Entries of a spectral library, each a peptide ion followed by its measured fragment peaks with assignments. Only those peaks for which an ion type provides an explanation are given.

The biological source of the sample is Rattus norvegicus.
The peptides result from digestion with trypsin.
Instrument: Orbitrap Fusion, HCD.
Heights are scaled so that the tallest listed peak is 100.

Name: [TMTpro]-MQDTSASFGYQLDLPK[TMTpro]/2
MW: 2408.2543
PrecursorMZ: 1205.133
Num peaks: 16
136.08 6 imm(Y)
305.21 27 cleaved tag
408.26 8 a1
436.25 18 b1
451.32 25 y1
548.37 100 y2
564.31 8 b2
661.46 23 y3
679.34 27 b3
776.48 8 y4
780.39 7 b4
867.42 9 b5
938.46 14 b6
1007.47 5 b7-H2O
1025.49 12 b7
1229.58 8 b9
Confidence in the match: 99%

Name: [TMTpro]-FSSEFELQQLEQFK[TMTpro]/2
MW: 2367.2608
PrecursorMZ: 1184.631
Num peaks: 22
120.08 10 imm(F)
305.21 54 cleaved tag
424.29 21 a1
451.32 100 y1
452.28 42 b1
539.31 17 b2
598.39 32 y2
626.35 16 b3
726.45 18 y3
727.39 7 a4
755.39 31 b4
855.49 16 y4
902.46 14 b5
968.57 9 y5
969.57 10 y5 iso1
1003.50 8 a6
1031.50 39 b6
1096.63 10 y6
1144.58 18 b7
1145.59 20 b7 iso1
1272.64 10 b8
1400.70 8 b9
Confidence in the match: 99%